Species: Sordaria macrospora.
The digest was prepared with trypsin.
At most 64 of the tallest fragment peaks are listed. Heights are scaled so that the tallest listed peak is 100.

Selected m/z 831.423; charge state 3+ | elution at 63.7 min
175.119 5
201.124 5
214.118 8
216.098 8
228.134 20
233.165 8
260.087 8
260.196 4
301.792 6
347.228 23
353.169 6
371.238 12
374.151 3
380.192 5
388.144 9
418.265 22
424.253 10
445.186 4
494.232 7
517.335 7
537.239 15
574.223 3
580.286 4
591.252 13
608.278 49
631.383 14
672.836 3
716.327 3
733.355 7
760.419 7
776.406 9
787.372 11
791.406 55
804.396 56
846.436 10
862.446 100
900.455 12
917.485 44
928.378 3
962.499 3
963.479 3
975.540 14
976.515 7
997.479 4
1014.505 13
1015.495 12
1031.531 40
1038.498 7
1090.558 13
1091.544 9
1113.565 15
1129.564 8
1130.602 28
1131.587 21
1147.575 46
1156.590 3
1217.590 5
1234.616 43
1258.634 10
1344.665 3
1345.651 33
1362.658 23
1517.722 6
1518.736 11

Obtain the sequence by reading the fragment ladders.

Precursor (3+) at m/z 831.423: neutral mass 2491.247 Da.

Reading the y ions from the C-terminus, with water plus a proton (19.018) as the start:
y2 260.196: +241.178 = a gap that could be K + L/I
y3 347.228: +87.032 = S
y4 418.265: +71.037 = A
y5 517.335: +99.070 = V
y6 631.383: +114.048 = N
y7 791.406: +160.023 = C(+57.02)
y8 862.446: +71.040 = A
y9 975.540: +113.094 = L/I
y10 1090.558: +115.018 = D
y11 1147.575: +57.017 = G
y12 1234.616: +87.041 = S
y13 1362.658: +128.042 = Q
Between the last y ion and the whole peptide (MH+): 1129.60 = an unresolved gap

b ladder, starting at 1.007 for a proton, read from the N-terminus:
b 380.192: +379.185 = an unresolved gap
b 494.232: +114.040 = N
b 608.278: +114.046 = N
b 804.396: +196.118 = a gap that could be P + V
b 917.485: +113.089 = L/I
b 1031.531: +114.046 = N
b 1130.602: +99.071 = V
b 1517.722: +387.120 = an unresolved gap

What the steps support is <379.185>NN<196.118>LNVQSGDLAC(+57.02)NVAS<241.178>; they leave the rest open. L is written for L/I.

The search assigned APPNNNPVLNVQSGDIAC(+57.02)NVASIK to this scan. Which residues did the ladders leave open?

APPN accounts for the 379.185 gap (calc. 379.186).
PV accounts for the 196.118 gap (calc. 196.121).
IK accounts for the 241.178 gap (calc. 241.179).
Peptide mass: 2491.249 Da (calculated).

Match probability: 99%
Labelled peaks: 862.446 (y8) | 804.396 (b8) | 791.406 (y7) | 608.278 (b6) | 1147.575 (y11) | 917.485 (b9) | 1234.616 (y12) | 1031.531 (b10) | 1345.651 (y13-NH3) | 1130.602 (b11) | 347.228 (y3) | 1362.658 (y13) | 418.265 (y4) | 228.134 (LN internal) | 1113.565 (b11-NH3) | 537.239 (PPNNN internal) | 631.383 (y6) | 975.540 (y9) | 1090.558 (y10) | 1014.505 (b10-NH3) | 591.252 (b6-NH3) | 900.455 (b9-NH3) | 1518.736 (b15+i) | 787.372 (b8-NH3) | 424.253 (NPVL internal) | 1258.634 (b12) | 388.144 (QSGD internal) | 776.406 (a8) | 216.098 (QS internal) | 214.118 (NV internal) | 260.087 (SGD internal) | 1129.564 (y11-H2O) | 494.232 (b5) | 517.335 (y5) | 1517.722 (b15) | 201.124 (y4-NH3(2+)) | 380.192 (b4) | 1217.590 (y12-NH3) | 445.186 (AC(+57.02)NV internal) | 580.286 (a6) | 260.196 (y2) | 672.836 (y13-H2O(2+)) | 1344.665 (y13-H2O) | 374.151 (C(+57.02)NV internal)